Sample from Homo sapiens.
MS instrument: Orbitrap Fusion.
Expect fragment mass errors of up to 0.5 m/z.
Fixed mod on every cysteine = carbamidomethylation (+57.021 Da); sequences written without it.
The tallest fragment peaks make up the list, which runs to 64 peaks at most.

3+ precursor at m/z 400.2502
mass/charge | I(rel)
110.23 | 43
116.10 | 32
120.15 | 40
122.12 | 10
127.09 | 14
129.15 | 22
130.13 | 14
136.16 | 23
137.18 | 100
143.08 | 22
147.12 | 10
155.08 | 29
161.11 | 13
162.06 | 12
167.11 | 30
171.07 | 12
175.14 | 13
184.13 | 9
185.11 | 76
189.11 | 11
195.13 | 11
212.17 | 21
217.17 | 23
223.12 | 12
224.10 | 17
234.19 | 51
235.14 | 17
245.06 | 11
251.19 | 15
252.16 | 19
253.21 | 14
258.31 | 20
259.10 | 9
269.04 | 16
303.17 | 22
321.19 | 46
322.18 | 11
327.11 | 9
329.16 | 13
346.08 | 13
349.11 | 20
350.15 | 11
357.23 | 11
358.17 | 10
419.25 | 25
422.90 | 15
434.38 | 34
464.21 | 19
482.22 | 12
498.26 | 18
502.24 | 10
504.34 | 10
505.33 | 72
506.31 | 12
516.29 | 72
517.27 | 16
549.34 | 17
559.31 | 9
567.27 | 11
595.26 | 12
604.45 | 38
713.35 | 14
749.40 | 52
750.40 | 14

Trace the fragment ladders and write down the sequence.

For precursor m/z 400.2502 and charge 3+: neutral mass 1197.729 Da.

y ladder as read from the C-terminus, with water plus a proton (19.018) as the base:
y(n) 185.11: +166.09 = a gap, left open
y(n) 321.19: +136.08 = a gap, left open
y(n) 434.38: +113.19 = L/I
y(n) 505.33: +70.95 = A
y(n) 604.45: +99.12 = V
How far from the last y ion to MH+? 594.29 = a gap, left open

The b series is read from the N-terminus and starts from a proton (1.007):
b(n) 482.22: +481.21 = a gap, left open
b(n) 595.26: +113.04 = L/I

That gives {481.21}LVAL{136.08}{166.09}; these steps do not settle the rest. Each L may be isoleucine.

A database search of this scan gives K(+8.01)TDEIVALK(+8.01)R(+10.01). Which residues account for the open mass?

481.21 = K(+8.01)TDE (calculated 481.226)
136.08 = K(+8.01) (calculated 136.109)
166.09 = R(+10.01) (calculated 166.109)
The peptide's calculated mass is 1197.729 Da.

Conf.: confident
Annotation: y1+ (185.11), y4+ (505.33), y2+ (321.19), y5+ (604.45), y3+ (434.38), y1-H2O+ (167.11), y2-H2O+ or y5++ (303.17), b4-H2O+ (464.21), b5+ (595.26), y4+ iso1 (506.31), b4+ (482.22)